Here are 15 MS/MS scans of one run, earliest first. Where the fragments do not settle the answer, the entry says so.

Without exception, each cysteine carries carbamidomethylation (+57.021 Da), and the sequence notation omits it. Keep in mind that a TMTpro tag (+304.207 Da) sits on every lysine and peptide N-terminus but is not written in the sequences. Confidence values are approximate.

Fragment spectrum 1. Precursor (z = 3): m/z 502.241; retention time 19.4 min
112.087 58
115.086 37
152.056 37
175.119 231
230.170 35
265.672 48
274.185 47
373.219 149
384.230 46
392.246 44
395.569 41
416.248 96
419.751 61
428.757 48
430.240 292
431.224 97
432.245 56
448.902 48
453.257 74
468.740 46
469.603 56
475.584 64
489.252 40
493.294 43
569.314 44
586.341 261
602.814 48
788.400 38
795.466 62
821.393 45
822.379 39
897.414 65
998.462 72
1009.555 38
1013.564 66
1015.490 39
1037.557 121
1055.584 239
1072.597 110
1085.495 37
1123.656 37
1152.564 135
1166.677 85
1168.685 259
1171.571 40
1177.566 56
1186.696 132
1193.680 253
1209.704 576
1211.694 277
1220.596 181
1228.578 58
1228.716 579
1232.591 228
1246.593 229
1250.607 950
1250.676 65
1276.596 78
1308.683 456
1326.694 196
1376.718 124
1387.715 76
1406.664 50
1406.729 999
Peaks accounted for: {"y4+": 430.240, "y5+": 586.341, "y1+": 175.119, "immonium R-NH3": 112.087, "b6-H3PO4+": 821.393, "y5-NH3+": 569.314, "b1+": 392.246, "b2+": 493.294, "b7-H3PO4++": 489.252, "y10-H3PO4+": 1015.490, "y7+": 788.400}
Interpretation: STGS[+79.9663]SDRPSAR
Certainty: more likely than not, 80%
Other possibilities: STGSS[+79.9663]DRPSAR - less likely, 10%
The doubt is over which residue is modified.

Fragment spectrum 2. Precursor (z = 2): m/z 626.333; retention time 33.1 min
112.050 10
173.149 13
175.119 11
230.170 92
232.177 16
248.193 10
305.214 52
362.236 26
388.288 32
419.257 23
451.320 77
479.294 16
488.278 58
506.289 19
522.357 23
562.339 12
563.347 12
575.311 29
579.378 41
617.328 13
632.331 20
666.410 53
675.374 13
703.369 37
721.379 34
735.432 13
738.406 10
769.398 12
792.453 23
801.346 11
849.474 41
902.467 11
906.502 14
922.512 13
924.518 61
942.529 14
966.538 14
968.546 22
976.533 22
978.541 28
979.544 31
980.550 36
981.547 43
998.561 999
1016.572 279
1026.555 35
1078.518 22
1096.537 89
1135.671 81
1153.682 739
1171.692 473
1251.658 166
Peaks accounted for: {"prec+": 1251.658, "y1+": 451.320, "b3-H3PO4+": 488.278, "y4+": 666.410, "whole tag": 305.214, "y3+": 579.378, "b6-H3PO4+": 703.369, "b4-H3PO4+": 575.311, "b1+": 362.236, "y6-H3PO4+": 792.453, "y2+": 522.357, "b2+": 419.257, "b5-H3PO4+": 632.331, "prec-H2O++": 617.328, "y5-H3PO4+": 735.432, "b6+": 801.346}
Interpretation: GGS[+79.9663]SGAK
Certainty: more likely than not, 75%
Other possibilities: GGSS[+79.9663]GAK - less likely, 15%
The doubt is over which residue is modified.

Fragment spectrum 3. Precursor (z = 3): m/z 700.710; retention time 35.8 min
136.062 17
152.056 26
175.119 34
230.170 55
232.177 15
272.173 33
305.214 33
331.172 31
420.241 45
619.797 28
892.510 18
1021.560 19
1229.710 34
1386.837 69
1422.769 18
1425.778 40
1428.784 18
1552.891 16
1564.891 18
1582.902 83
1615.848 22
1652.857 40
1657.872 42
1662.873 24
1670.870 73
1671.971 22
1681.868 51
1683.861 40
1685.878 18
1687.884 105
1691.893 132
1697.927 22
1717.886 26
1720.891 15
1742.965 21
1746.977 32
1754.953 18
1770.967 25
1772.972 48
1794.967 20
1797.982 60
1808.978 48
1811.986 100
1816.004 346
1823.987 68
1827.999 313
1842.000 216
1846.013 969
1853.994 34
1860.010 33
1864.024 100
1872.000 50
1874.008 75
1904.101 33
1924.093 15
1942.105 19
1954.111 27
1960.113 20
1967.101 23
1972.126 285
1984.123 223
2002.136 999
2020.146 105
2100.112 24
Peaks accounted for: {"b8-H3PO4+": 1827.999, "y8-H3PO4+": 1582.902, "b1+": 420.241, "y1+": 175.119, "whole tag": 305.214, "y3-H3PO4+": 331.172, "prec+": 2100.112, "y8-H2O+": 1662.873, "b6+": 1671.971, "y6-H3PO4+": 1021.560, "y5-H3PO4+": 892.510}
Interpretation: DKEEKES[+79.9663]SR
Certainty: about even, 50%
Other possibilities: DKEEKESS[+79.9663]R - about even, 40%
The doubt is over which residue is modified.

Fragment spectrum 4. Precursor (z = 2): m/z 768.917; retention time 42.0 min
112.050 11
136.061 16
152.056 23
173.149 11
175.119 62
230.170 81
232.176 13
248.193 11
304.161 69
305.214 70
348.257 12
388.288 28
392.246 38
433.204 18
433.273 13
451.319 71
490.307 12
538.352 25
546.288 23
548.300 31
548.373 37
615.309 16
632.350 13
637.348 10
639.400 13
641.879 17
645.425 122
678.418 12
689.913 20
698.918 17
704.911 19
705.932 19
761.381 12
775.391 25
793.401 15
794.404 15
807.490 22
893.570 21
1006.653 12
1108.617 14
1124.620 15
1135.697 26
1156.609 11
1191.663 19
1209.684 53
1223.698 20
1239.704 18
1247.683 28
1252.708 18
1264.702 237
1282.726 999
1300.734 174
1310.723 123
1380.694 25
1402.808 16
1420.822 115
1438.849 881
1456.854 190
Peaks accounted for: {"whole tag": 305.214, "y2+": 304.161, "y1+": 175.119, "b1+": 392.246, "b5-H3PO4+": 1135.697, "y4+": 546.288, "b3-H3PO4+": 893.570, "y3+": 433.204, "y5-H3PO4+": 615.309, "b4-H3PO4+": 1006.653}
Interpretation: SKS[+79.9663]IEER
Certainty: highly likely, 90%

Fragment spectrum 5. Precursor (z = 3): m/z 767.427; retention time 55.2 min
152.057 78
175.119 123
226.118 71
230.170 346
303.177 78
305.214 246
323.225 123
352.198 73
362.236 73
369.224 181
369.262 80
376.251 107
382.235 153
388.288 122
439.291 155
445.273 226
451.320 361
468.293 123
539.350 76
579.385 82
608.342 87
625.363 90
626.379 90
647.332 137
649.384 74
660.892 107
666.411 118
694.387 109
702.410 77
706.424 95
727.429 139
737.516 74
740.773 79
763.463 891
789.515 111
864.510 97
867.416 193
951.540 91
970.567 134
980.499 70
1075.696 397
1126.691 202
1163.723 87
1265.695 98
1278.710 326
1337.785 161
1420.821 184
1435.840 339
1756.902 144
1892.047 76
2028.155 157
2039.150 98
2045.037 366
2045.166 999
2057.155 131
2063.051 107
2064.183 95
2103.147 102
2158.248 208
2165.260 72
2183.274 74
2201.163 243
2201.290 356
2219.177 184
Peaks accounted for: {"y4+": 763.463, "y1+": 451.320, "whole tag": 305.214, "b3-H3PO4++": 439.291, "y4++": 382.235, "y3+": 666.411, "y5+": 864.510, "y6+": 951.540, "b7-H3PO4++": 626.379, "b1++": 369.262, "b5-H3PO4++": 539.350, "b1+": 737.516, "y3-NH3+": 649.384}
Interpretation: KAS[+79.9663]LSSSSTPQSK
Certainty: highly likely, 95%

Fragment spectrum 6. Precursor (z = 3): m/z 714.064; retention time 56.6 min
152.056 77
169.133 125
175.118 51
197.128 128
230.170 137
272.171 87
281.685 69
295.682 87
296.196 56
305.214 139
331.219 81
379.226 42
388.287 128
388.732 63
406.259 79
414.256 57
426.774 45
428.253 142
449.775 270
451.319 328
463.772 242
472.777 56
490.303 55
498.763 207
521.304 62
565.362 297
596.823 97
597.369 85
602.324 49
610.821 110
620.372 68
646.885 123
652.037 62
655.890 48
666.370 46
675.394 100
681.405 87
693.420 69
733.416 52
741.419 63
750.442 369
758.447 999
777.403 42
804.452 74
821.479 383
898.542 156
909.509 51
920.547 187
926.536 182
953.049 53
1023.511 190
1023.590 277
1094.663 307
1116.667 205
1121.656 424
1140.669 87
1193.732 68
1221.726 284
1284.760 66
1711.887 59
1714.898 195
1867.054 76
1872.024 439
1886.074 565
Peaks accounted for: {"b4-H3PO4+": 758.447, "y5+": 821.479, "y4+": 750.442, "y1+": 451.319, "y2+": 565.362, "b9-H3PO4+": 1221.726, "b7-H3PO4+": 1023.590, "b6-H3PO4++": 463.772, "y8+": 1116.667, "y6+": 920.547, "b6-H3PO4+": 926.536, "b5-H3PO4++": 428.253, "whole tag": 305.214, "internal PV": 197.128, "internal PV-CO": 169.133, "b10-H3PO4++": 646.885, "b8++": 610.821, "b11-H3PO4++": 675.394, "prec-H3PO4+++": 681.405, "b2++": 295.682, "y5-NH3+": 804.452, "y3+": 693.420, "y10+": 1284.760, "internal PVV": 296.196, "y4-NH3+": 733.416}
Interpretation: REVS[+79.9663]PAPVVAGQNK
Certainty: almost certain, 99%

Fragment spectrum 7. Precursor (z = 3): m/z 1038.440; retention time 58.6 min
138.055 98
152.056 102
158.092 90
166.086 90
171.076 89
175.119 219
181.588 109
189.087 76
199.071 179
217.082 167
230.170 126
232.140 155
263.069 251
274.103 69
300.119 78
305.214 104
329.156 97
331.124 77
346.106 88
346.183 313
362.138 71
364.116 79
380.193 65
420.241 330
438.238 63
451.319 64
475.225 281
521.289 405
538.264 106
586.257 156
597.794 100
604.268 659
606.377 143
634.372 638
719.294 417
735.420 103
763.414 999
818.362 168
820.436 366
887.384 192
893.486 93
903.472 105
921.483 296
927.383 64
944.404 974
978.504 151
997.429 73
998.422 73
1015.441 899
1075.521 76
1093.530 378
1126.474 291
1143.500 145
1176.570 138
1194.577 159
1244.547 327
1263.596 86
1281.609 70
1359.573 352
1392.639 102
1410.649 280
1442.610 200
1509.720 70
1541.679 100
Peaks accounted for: {"b4+": 763.414, "y9-H3PO4+": 944.404, "y10-H3PO4+": 1015.441, "y5+": 604.268, "b3+": 634.372, "y6+": 719.294, "b2+": 521.289, "b8+": 1093.530, "b5+": 820.436, "y13-H3PO4+": 1359.573, "b1+": 420.241, "y12-H3PO4+": 1244.547, "y3+": 346.183, "b6+": 921.483, "y4+": 475.225, "b11+": 1410.649, "internal M[+15.9949]D": 263.069, "y1+": 175.119, "y8-H3PO4+": 887.384, "internal DT-H2O": 199.071, "y7+": 818.362, "internal DT": 217.082, "b9+": 1194.577, "y5-H2O+": 586.257, "y2+": 232.140, "b7+": 978.504, "y11-H3PO4+": 1143.500, "a3+": 606.377, "b9-H2O+": 1176.570, "b6-H2O+": 903.472, "whole tag": 305.214, "a4+": 735.420, "b11-H2O+": 1392.639, "y3-NH3+": 329.156, "a6+": 893.486, "y1-NH3+": 158.092, "internal TS-H2O": 171.076, "internal M[+15.9949]DT-H2O": 346.106, "b10-H2O+": 1263.596, "internal M[+15.9949]DT": 364.116, "internal GTGD": 331.124, "internal TS": 189.087, "b8-H2O+": 1075.521, "internal VM[+15.9949]D": 362.138, "b12+": 1509.720, "b10+": 1281.609, "internal TGD": 274.103}
Interpretation: DTLEGTGDTSEVM[+15.9949]DTQAGS[+79.9663]VDEENGR
Certainty: almost certain, 99%

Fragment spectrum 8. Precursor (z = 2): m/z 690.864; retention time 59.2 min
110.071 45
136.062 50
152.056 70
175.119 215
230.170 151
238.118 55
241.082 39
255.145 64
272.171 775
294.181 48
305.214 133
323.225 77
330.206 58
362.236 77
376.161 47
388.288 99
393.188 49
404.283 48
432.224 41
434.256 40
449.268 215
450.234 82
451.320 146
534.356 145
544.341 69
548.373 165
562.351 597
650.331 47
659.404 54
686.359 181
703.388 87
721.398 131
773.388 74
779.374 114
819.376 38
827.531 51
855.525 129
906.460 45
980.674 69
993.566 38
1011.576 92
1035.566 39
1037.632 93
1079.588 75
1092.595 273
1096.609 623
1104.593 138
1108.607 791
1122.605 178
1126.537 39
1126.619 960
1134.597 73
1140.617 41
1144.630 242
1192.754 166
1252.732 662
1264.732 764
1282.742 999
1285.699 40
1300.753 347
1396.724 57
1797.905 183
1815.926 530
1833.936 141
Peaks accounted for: {"y2+": 272.171, "b3+": 562.351, "b2+": 449.268, "y1+": 175.119, "a3+": 534.356, "whole tag": 305.214, "y7-H3PO4+": 721.398, "b6+": 855.525, "b8-H3PO4+": 1011.576, "b1+": 362.236, "b3-H2O+": 544.341, "y2-NH3+": 255.145, "b4+": 659.404, "a6+": 827.531, "internal PPV": 294.181, "y7+": 819.376}
Interpretation: GSLPPVSS[+79.9663]PR
Certainty: highly likely, 95%

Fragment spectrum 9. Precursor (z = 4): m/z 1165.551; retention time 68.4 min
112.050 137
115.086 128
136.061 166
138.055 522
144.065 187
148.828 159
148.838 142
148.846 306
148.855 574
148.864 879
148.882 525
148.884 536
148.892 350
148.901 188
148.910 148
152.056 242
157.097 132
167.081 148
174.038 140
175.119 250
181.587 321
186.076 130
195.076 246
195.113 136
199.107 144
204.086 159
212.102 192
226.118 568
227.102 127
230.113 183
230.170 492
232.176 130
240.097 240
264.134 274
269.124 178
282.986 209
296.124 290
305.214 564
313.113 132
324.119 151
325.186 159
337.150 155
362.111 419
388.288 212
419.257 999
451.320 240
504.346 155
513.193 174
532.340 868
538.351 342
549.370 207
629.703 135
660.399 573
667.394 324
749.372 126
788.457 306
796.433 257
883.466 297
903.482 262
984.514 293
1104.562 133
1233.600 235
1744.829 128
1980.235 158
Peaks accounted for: {"b1+": 419.257, "b2+": 532.340, "b3+": 660.399, "whole tag": 305.214, "internal PPS[+79.9663]": 362.111, "y2+": 538.351, "y3+": 667.394, "b4+": 788.457, "y5+": 883.466, "y6+": 984.514, "b5+": 903.482, "y4+": 796.433, "y1+": 451.320, "b8+": 1233.600, "internal AGT-H2O": 212.102, "internal AGT": 230.113, "internal PQV": 325.186, "a2+": 504.346, "b7+": 1104.562}
Interpretation: NIQQDNSEAGTQPQVQTDGQQTSQSPPS[+79.9663]PELTSEESK
Certainty: about even, 40%
Other possibilities: NIQQDNSEAGTQPQVQTDGQQTSQS[+79.9663]PPSPELTSEESK - less likely, 30%; NIQQDNSEAGTQPQVQTDGQQTS[+79.9663]QSPPSPELTSEESK - less likely, 5%
The doubt is over which residue is modified.

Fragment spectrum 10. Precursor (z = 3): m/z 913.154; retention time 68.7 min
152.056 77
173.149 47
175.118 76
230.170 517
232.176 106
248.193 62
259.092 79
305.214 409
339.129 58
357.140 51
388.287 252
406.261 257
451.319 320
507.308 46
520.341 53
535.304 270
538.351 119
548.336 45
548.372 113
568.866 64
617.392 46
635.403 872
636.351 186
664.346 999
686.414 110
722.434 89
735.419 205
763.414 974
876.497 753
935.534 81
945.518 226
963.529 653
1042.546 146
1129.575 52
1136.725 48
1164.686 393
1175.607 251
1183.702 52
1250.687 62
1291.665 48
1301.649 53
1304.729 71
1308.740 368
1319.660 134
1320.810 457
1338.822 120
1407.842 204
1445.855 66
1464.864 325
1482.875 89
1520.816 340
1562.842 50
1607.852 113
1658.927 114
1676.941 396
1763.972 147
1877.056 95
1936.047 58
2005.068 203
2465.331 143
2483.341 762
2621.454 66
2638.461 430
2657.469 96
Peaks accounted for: {"b3+": 664.346, "b4+": 763.414, "y3+": 635.403, "b5+": 876.497, "b6+": 963.529, "y7-H3PO4+": 1320.810, "whole tag": 305.214, "y11-H3PO4+": 1676.941, "y9-H3PO4+": 1464.864, "y1+": 451.319, "b2+": 535.304, "b1+": 406.261, "b8+": 1175.607, "b6-H2O+": 945.518, "a4+": 735.419, "y8-H3PO4+": 1407.842, "b14-H3PO4+": 2005.068, "a3+": 636.351, "y12-H3PO4+": 1763.972, "b10+": 1319.660, "y2+": 538.351, "y13-H3PO4+": 1877.056, "a6+": 935.534, "internal EE": 259.092, "y5-H3PO4++": 568.866, "b13+": 1936.047, "b10-H2O+": 1301.649, "y2-H2O+": 520.341, "internal SPDG": 357.140, "y9+": 1562.842, "y5-H3PO4+": 1136.725, "a10+": 1291.665, "a2+": 507.308, "y3-H2O+": 617.392}
Interpretation: TEEVLSPDGSPSKS[+79.9663]PSK
Certainty: highly likely, 95%

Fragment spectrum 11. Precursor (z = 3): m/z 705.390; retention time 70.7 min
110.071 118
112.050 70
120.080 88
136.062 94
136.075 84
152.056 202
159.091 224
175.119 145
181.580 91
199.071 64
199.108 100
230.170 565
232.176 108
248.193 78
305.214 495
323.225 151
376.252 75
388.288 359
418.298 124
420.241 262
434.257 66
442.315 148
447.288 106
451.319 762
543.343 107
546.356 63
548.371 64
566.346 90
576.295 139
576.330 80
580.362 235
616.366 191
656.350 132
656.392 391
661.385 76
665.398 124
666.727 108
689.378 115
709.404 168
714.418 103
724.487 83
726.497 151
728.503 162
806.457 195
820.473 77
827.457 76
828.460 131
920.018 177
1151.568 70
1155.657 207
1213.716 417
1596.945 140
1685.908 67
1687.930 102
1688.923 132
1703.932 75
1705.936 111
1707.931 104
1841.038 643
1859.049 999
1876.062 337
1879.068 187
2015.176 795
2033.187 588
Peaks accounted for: {"y1+": 451.319, "whole tag": 305.214, "b1+": 420.241, "y2++": 442.315, "y9-H3PO4+": 1596.945, "b3-H3PO4+": 576.295, "b4-H3PO4+": 689.378, "y4++": 543.343}
Interpretation: DSS[+79.9663]LLESDKK
Certainty: less likely, 35%
Other possibilities: DSSLLES[+79.9663]DKK - less likely, 30%; DS[+79.9663]SLLESDKK - less likely, 25%
The doubt is over which residue is modified.

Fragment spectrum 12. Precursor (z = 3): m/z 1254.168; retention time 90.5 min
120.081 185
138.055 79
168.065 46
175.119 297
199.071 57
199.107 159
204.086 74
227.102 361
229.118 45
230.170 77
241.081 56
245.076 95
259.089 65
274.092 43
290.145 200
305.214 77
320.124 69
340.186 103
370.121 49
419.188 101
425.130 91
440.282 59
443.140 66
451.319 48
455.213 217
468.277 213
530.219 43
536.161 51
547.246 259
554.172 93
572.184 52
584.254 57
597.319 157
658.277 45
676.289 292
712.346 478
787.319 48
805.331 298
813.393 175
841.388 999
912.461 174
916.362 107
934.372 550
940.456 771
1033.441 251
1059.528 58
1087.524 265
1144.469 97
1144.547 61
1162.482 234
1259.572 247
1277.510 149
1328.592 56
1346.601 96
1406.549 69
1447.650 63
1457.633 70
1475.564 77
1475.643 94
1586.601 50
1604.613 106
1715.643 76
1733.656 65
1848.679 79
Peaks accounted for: {"b4+": 841.388, "b5+": 940.456, "y7+": 934.372, "b3+": 712.346, "internal EP": 227.102, "y6+": 805.331, "y1+": 175.119, "y5+": 676.289, "b6+": 1087.524, "y4+": 547.246, "y8+": 1033.441, "b8+": 1259.572, "y9+": 1162.482, "internal PELD": 455.213, "b1+": 468.277, "y2+": 290.145, "immonium F": 120.081, "a4+": 813.393, "a5+": 912.461, "internal EP-CO": 199.107, "b2+": 597.319, "y10+": 1277.510, "y7-H2O+": 916.362, "y13-H3PO4+": 1604.613, "internal PEL": 340.186, "y3+": 419.188, "y9-H2O+": 1144.469, "b9+": 1346.601, "internal ED": 245.076, "b10+": 1475.643, "y15-H3PO4+": 1848.679, "y12-H3PO4+": 1475.564, "whole tag": 305.214, "b10-H2O+": 1457.633, "y11+": 1406.549, "internal FGD": 320.124, "y14-H3PO4+": 1733.656, "a10+": 1447.650, "b7+": 1144.547, "a1+": 440.282, "a6+": 1059.528, "internal PELDE": 584.254, "b9-H2O+": 1328.592, "y6-H2O+": 787.319, "y5-H2O+": 658.277, "internal EV": 229.118, "y4-NH3+": 530.219}
Interpretation: YEDEVFGDSEPELDEES[+79.9663]EDEVEEEQEDR
Certainty: almost certain, 99%

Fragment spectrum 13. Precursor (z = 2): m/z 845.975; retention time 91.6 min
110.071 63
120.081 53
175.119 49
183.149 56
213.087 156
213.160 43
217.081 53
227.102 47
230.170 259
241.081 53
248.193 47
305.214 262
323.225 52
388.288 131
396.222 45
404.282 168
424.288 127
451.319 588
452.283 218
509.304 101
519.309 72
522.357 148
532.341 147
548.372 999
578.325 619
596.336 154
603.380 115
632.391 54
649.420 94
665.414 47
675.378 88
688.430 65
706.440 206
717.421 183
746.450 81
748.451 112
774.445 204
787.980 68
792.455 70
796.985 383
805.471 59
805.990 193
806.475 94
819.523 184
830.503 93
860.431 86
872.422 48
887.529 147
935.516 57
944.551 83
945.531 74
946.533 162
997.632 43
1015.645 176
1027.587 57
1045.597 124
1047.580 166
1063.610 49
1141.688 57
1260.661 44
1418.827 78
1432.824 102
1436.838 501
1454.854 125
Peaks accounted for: {"y2+": 548.372, "b3-H3PO4+": 578.325, "y1+": 451.319, "prec-H3PO4++": 796.985, "whole tag": 305.214, "b1+": 452.283, "y4+": 706.440, "b5-H3PO4+": 774.445, "y5+": 819.523, "y7+": 1015.645, "b6-H3PO4+": 887.529, "a1+": 424.288, "b8-H3PO4+": 1045.597, "b2+": 509.304, "y3+": 649.420, "b4-H3PO4+": 675.378, "b7-H3PO4+": 944.551, "y4-H2O+": 688.430, "y9-H3PO4+": 1141.688, "y3-NH3+": 632.391, "immonium F": 120.081, "b5+": 872.422, "internal VL": 213.160, "y7-H2O+": 997.632}
Interpretation: FGS[+79.9663]PVLGTPK
Certainty: almost certain, 99%
Further peaks fit a co-eluting peptide: VQANLDTPDINIEGPEAK/3 at m/z 844.80, with y2+ 522.357, b2+ 532.341, b3+ 603.380, b4+ 717.421, y4+ 748.451, y5+ 805.471, b5+ 830.503, b6+ 945.531

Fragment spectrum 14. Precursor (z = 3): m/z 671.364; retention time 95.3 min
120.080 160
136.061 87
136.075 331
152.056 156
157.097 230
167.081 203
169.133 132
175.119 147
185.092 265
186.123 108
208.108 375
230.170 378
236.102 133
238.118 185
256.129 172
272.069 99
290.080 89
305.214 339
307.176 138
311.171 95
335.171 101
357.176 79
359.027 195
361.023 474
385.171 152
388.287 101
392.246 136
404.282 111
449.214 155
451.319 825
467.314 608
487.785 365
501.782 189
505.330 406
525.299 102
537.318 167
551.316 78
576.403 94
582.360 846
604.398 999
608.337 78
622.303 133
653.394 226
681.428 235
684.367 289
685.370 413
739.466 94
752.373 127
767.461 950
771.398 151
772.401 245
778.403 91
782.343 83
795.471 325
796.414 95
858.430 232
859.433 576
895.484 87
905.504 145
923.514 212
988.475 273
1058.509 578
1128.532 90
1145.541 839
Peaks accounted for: {"b3+": 604.398, "b4+": 767.461, "y2+": 582.360, "y1+": 451.319, "b2+": 505.330, "y6-NH3++": 487.785, "whole tag": 305.214, "immonium Y": 136.075, "y4+": 795.471, "y3+": 681.428, "b6-H3PO4+": 923.514, "b1+": 392.246, "internal PVN": 311.171, "a4+": 739.466, "a3+": 576.403}
Interpretation: SLVYSS[+79.9663]PVNVMK
Certainty: more likely than not, 75%
Other possibilities: SLVYS[+79.9663]SPVNVMK - less likely, 20%
The doubt is over which residue is modified.

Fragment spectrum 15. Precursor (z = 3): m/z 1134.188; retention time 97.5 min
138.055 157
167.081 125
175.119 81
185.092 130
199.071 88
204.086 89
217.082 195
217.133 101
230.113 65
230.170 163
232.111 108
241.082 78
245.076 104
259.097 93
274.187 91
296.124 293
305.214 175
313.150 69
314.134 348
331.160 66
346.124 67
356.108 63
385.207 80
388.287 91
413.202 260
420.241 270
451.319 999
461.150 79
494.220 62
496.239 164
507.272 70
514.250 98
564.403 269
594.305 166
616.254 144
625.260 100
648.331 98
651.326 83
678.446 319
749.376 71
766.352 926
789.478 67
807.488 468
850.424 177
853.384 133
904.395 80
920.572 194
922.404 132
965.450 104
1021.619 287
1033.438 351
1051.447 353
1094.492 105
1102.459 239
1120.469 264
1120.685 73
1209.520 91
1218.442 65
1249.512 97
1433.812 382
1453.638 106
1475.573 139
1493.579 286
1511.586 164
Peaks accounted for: {"y1+": 451.319, "b5+": 766.352, "y4+": 807.488, "y10+": 1433.812, "b8-H3PO4+": 1051.447, "internal PSE": 314.134, "y3+": 678.446, "internal PSE-H2O": 296.124, "y6+": 1021.619, "b1+": 420.241, "y2+": 564.403, "internal VPSE": 413.202, "internal ES": 217.082, "y5+": 920.572, "whole tag": 305.214, "b3+": 594.305, "b12-H3PO4+": 1511.586, "b6+": 853.384, "b7-H3PO4+": 922.404, "internal PS": 185.092, "internal PS-H2O": 167.081, "internal ED": 245.076, "internal PSEVT": 514.250, "internal ES-H2O": 199.071, "b4+": 651.326, "internal SEED": 461.150, "y7+": 1120.685, "b2+": 507.272, "internal ESE": 346.124, "y4-H2O+": 789.478, "b9-H2O+": 1218.442}
Interpretation: DSSGDSS[+79.9663]ESEEDVCVPSEVTIENIK
Certainty: highly likely, 95%

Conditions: The material is from Mus musculus. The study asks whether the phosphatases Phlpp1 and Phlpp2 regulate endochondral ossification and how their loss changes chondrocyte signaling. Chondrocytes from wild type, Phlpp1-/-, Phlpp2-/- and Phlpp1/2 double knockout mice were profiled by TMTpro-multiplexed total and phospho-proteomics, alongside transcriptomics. Experimental condition: material: chondrocytes; extract: phosphopeptide enriched (Fe-NTA); fraction: 08. Cleaved with trypsin. MS used: Orbitrap Fusion Lumos.